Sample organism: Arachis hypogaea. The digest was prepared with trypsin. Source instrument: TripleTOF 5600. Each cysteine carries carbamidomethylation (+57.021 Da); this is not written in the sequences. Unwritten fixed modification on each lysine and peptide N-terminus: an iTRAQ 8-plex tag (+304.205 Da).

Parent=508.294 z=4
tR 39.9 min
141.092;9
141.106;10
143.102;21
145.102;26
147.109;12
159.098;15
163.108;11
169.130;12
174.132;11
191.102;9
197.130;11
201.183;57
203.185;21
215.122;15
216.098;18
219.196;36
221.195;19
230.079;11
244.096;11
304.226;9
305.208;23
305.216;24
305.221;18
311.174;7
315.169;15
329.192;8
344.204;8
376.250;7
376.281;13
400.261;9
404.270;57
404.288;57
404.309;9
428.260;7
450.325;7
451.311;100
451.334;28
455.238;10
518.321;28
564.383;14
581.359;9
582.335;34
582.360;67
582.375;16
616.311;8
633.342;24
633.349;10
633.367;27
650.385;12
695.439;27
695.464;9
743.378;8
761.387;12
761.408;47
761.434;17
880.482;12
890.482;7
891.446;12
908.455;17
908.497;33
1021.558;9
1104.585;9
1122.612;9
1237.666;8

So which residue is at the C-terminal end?
K = lysine.

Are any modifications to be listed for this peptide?
No, none to report.

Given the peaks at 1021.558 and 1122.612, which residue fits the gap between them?
The residue mass of threonine (T) is 101.048, which matches the gap of 101.054.

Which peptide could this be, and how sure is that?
{"VNDQFLTNVLMK": "99%"}

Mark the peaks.
376.281	a1
404.288	b1
451.311	y1
518.321	b2
582.360	y2
633.349	b3
695.439	y3
761.408	b4
891.446	b5-17
1021.558	b6
1104.585	b7-18
1122.612	b7